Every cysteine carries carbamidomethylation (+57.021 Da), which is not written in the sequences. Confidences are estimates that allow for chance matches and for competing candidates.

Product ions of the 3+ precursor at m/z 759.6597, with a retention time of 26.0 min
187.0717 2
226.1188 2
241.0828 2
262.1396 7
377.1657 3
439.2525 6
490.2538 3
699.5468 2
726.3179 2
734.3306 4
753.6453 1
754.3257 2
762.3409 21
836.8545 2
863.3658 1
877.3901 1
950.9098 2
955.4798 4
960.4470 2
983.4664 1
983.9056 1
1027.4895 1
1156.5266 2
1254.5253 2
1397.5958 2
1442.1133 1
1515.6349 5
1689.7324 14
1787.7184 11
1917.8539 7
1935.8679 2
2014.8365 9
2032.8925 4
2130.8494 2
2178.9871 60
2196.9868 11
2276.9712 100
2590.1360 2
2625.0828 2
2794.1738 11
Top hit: RGRS(+79.97)PQPPAEEEEEDIDDK, 99%
Mods: phosphorylation on S4 | Elemental formula: C89H142N27O41P | Theoretical neutral mass: 2275.9594 Da | Matched intensity: 61% | Bond coverage: 10 of 18 | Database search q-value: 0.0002 | Neutral mass: 2275.957 Da
Peak annotations: 262.1396 y2 | 377.1657 y3 | 439.2525 b4-H3PO4 | 490.2538 y4 | 734.3306 y6 | 762.3409 b6 | 836.8545 b14++ | 863.3658 y7 | 950.9098 b16++ | 1027.4895 b9 | 1156.5266 b10 | 1397.5958 b12-NH3 | 1515.6349 y13 | 1689.7324 b15-H3PO4 | 1787.7184 b15 | 1917.8539 b17-H3PO4 | 2032.8925 b18-H3PO4 | 2130.8494 b18 | 2276.9712 precursor

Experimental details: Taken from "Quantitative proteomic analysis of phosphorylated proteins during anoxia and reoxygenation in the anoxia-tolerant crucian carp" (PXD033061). Derived from Carassius carassius. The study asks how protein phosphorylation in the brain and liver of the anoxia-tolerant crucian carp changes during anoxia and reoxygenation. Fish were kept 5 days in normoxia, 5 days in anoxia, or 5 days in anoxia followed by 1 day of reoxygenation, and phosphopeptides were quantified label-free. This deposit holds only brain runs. Recorded for this sample: material: brain; extract: phosphopeptides (TiO2 enrichment). The digest was prepared with trypsin. These spectra were measured on Q Exactive.